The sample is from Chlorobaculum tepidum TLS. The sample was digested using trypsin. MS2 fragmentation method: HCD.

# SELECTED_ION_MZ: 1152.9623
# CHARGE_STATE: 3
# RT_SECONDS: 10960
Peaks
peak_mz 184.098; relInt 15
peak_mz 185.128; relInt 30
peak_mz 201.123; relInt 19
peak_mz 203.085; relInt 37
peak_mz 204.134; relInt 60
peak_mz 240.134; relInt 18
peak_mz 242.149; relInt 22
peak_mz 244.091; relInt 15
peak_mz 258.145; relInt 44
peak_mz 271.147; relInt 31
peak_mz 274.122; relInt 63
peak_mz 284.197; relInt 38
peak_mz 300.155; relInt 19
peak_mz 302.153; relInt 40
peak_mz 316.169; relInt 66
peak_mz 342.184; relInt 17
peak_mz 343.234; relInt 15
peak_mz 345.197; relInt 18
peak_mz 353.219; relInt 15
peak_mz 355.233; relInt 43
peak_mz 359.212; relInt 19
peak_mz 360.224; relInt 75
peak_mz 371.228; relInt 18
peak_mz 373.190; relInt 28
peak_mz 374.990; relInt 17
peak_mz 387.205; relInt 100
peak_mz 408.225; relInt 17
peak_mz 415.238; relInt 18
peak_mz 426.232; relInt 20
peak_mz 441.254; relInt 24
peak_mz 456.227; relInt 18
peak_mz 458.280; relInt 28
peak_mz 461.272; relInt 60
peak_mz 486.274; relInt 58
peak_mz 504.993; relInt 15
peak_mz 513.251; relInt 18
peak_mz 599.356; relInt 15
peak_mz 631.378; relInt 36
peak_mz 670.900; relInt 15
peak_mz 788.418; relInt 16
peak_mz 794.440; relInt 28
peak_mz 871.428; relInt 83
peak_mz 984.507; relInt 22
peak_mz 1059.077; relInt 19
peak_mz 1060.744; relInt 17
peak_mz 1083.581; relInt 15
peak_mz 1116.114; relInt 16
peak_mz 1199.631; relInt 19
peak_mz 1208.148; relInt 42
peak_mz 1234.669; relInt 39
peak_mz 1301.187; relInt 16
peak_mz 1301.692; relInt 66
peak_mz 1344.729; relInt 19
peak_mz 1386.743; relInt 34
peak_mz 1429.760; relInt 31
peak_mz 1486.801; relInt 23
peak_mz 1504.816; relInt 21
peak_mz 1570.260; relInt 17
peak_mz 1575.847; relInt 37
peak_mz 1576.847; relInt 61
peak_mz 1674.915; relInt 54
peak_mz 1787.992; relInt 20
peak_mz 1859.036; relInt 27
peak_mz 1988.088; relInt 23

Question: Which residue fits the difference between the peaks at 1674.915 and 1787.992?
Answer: With a residue mass of 113.084, leucine or isoleucine (L/I) matches the gap of 113.077.

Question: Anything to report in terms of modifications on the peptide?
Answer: No modifications to list.

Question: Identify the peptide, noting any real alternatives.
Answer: LAMAVLSGLSVGEIQEAIVANRPETLYGITGVGK (0.99)

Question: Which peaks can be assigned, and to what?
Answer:
204.134  y2
360.224  y4
461.272  y5
631.378  y7
794.440  y8
1234.669  y12
1504.816  y14
1575.847  y15
1674.915  y16
1787.992  y17
1859.036  y18
1988.088  y19
1208.148  y23²⁺
1301.187  y25²⁺
1429.760  y28²⁺
185.128  b2
316.169  b3
387.205  b4
486.274  b5
599.356  b6
1486.801  y14-H2O
1199.631  y23-NH3²⁺
359.212  a4
458.280  a5
201.123  int. LS
203.085  int. AM
240.134  int. LSG-H2O
242.149  int. IQ
258.145  int. LSG
274.122  int. AMA
284.197  int. AVL
300.155  int. GEI
302.153  int. MAV
355.233  int. AIVA
371.228  int. AVLS
373.190  int. AMAV
415.238  int. MAVL
441.254  int. VANR
1576.847  y15 13C

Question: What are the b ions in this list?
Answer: b2, b3, b4, b5 and b6.

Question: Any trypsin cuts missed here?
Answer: No missed sites.

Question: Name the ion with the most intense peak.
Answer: m/z 387.205 is labelled b4, which refers to the first 4 residues (LAMA), charge 1+.